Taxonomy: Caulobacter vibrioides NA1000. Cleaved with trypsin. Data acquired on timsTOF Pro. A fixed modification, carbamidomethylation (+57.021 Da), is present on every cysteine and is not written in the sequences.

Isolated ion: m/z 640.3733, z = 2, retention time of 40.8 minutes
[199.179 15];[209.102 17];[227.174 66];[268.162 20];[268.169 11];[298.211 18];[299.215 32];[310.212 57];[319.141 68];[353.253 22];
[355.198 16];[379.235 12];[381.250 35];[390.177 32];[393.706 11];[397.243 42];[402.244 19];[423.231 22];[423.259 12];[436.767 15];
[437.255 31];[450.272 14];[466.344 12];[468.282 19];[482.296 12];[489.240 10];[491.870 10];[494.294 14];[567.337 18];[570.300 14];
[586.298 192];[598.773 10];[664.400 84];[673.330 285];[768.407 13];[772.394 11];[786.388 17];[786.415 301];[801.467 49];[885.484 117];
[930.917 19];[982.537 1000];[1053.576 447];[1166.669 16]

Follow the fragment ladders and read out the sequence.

Precursor neutral mass is 1278.732 Da (m/z 640.3733, charge state 2+).

Stepping through the y ions from the C-terminus, beginning from water plus a proton (19.018):
y2 319.141: +300.123 = a gap consistent with H + Y, or N + W
y3 390.177: +71.036 = A
y4 489.240: +99.063 = V
y5 586.298: +97.058 = P
y6 673.330: +87.032 = S
y7 786.415: +113.085 = L/I
y8 885.484: +99.069 = V
y9 982.537: +97.053 = P
y10 1053.576: +71.039 = A
y11 1166.669: +113.093 = L/I
Final y -> MH+: 113.07 = L/I

The b ions, taken from the N-terminus, build up from a proton (1.007):
b2 227.174: +226.167 = a gap consistent with L/I + L/I
b3 298.211: +71.037 = A

What the steps support is LLAPVLSPVA[gap 300.123]; they leave the rest open. Any L could be I.

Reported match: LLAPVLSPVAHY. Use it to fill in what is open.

The gap of 300.123 is HY, calculated 300.122.
Peptide mass: 1278.734 Da (calculated).

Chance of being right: 0.99
Peak labels: [(982.537, "y9"), (1053.576, "y10"), (786.415, "y7"), (673.330, "y6"), (586.298, "y5"), (885.484, "y8"), (319.141, "y2"), (227.174, "b2"), (310.212, "internal-PVL"), (397.243, "internal-PVLS"), (381.250, "internal-LAPV"), (390.177, "y3"), (298.211, "b3"), (209.102, "internal-AH"), (355.198, "internal-SPVA"), (1166.669, "y11"), (199.179, "a2"), (494.294, "internal-PVLSP"), (768.407, "y7-H2O"), (393.706, "y7^2+"), (489.240, "y4")]